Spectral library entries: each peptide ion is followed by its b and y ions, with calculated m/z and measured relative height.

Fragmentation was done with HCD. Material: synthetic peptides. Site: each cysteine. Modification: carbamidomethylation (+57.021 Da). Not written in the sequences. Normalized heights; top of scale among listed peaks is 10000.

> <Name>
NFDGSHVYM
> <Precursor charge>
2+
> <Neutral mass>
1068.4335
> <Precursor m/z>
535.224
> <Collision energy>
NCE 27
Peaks
955.398:1300 y8,
920.390:1100 b8,
808.329:10000 y7,
757.326:1899 b7,
693.302:3799 y6,
658.258:1100 b6,
636.281:300 y5,
549.249:700 y4,
478.203:1100 y8²⁺,
460.698:300 b8²⁺,
377.146:1200 b3,
313.122:3000 y2,
262.119:3201 b2,
150.058:5000 y1

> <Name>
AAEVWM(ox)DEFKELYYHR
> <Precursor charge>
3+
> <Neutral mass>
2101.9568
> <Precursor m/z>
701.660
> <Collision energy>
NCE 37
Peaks
1546.699:200 y11,
1399.664:2300 y10,
1284.637:1200 y9,
1155.595:2500 y8,
1008.526:3201 y7,
916.427:200 y13²⁺,
880.431:5898 y6,
866.893:1000 y12²⁺,
773.853:1500 y11²⁺,
751.389:4800 y5,
733.337:500 b12²⁺,
700.336:1100 y10²⁺,
642.822:700 y9²⁺,
638.305:5098 y4,
578.301:700 y8²⁺,
557.272:200 b5,
504.767:500 y7²⁺,
475.241:4099 y3,
371.193:500 b4,
312.178:2400 y2,
272.124:6201 b3,
175.119:5000 y1,
143.081:10000 b2

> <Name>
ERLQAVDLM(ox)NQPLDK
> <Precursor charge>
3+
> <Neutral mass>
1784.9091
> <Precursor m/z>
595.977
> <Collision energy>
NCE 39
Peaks
1089.525:200 y9,
1072.546:200 b9,
974.498:300 y8,
925.510:1300 b8,
861.413:600 y7,
812.426:10000 b7,
714.378:1600 y6,
697.399:1500 b6,
600.335:200 y5,
598.331:5298 b5,
527.294:2900 b4,
487.752:100 y8²⁺,
472.277:7500 y4,
431.210:200 y7²⁺,
406.717:200 b7²⁺,
399.235:300 b3,
375.224:1000 y3,
299.669:300 b5²⁺,
286.151:1000 b2,
264.150:300 b4²⁺,
262.140:4199 y2,
147.113:2500 y1

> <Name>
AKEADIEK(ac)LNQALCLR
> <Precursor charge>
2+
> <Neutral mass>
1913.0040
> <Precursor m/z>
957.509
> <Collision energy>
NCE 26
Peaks
1739.900:400 b15,
1714.879:1700 y14,
1585.837:3201 y13,
1514.800:3601 y12,
1466.785:2200 b13,
1399.773:4399 y11,
1353.701:1100 b12,
1286.688:10000 y10,
1282.664:1300 b11,
1157.646:7100 y9,
1154.605:1400 b10,
1040.562:3701 b9,
987.540:7500 y8,
927.478:3601 b8,
921.991:1400 y15²⁺,
874.456:7998 y7,
857.943:900 y14²⁺,
760.413:2300 y6,
757.373:2300 b7,
632.355:3401 y5,
628.330:3401 b6,
561.318:2800 y4,
515.246:4800 b5,
448.234:4500 y3,
400.219:1200 b4,
329.182:1899 b3,
288.203:1400 y2,
200.139:1801 b2,
175.119:1899 y1

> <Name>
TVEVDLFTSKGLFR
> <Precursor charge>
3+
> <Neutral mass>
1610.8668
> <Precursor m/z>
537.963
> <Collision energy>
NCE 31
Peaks
1183.647:800 y10,
1068.620:300 y9,
955.536:2000 y8,
808.468:2600 y7,
755.917:500 y13²⁺,
706.383:10000 y12²⁺,
641.861:3201 y11²⁺,
620.388:600 y5,
592.327:3201 y10²⁺,
534.814:2100 y9²⁺,
492.293:1600 y4,
478.272:1400 y8²⁺,
435.271:100 y3,
429.234:500 b4,
404.737:600 y7²⁺,
330.166:800 b3,
322.187:300 y2,
201.123:6802 b2,
175.119:600 y1

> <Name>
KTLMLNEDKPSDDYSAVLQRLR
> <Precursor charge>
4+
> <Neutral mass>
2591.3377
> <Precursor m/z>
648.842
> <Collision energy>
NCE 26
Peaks
946.479:555 y16²⁺,
945.471:1111 b8,
824.444:555 y14²⁺,
822.088:7222 y21³⁺,
788.406:3889 y20³⁺,
760.397:10000 y13²⁺,
750.711:1666 y19³⁺,
711.870:1111 y12²⁺,
707.031:1666 y18³⁺,
669.336:1111 y17³⁺,
588.308:1111 y15³⁺,
553.327:1111 y9²⁺,
549.965:1111 y14³⁺,
507.267:2778 y13³⁺

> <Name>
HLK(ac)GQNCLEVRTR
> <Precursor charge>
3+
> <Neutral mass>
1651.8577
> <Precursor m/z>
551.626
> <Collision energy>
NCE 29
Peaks
1122.536:100 b9,
880.409:100 b7,
758.407:6099 y12²⁺,
701.865:10000 y11²⁺,
616.812:3201 y10²⁺,
588.301:200 y9²⁺,
531.336:200 y4,
440.708:300 b7²⁺,
421.256:400 b3,
266.172:700 y4²⁺,
251.150:2800 b2,
175.119:500 y1

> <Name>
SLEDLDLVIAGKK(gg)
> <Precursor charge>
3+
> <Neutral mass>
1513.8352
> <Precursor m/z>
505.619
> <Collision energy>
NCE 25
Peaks
998.540:300 b9,
957.573:600 y8,
885.456:2100 b8,
842.546:700 y7,
786.388:3401 b7,
729.462:2600 y6,
673.304:2400 b6,
657.867:2900 y11²⁺,
630.393:9600 y5,
593.346:700 y10²⁺,
558.277:900 b5,
517.309:10000 y4,
446.272:5498 y3,
445.193:500 b4,
389.251:700 y2,
365.235:300 y6²⁺,
330.166:400 b3,
315.700:2800 y5²⁺,
201.123:3899 b2

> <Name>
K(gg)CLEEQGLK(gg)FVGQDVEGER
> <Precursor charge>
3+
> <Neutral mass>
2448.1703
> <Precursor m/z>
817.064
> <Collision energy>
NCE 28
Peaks
1377.676:800 y11,
1314.647:400 b9,
1135.538:4800 y10,
1073.515:800 b17²⁺,
1072.509:2100 b8,
1024.008:500 y17²⁺,
988.469:4299 y9,
967.466:600 y16²⁺,
959.425:900 b7,
902.404:1000 b6,
889.401:10000 y8,
832.380:1300 y7,
780.896:900 b11²⁺,
774.345:700 b5,
745.884:500 y12²⁺,
731.361:1100 b10²⁺,
704.321:700 y6,
689.341:1100 y11²⁺,
657.827:1400 b9²⁺,
645.302:900 b4,
589.294:1200 y5,
516.260:1000 b3,
490.226:500 y4,
403.176:700 b2,
361.183:700 y3,
175.119:500 y1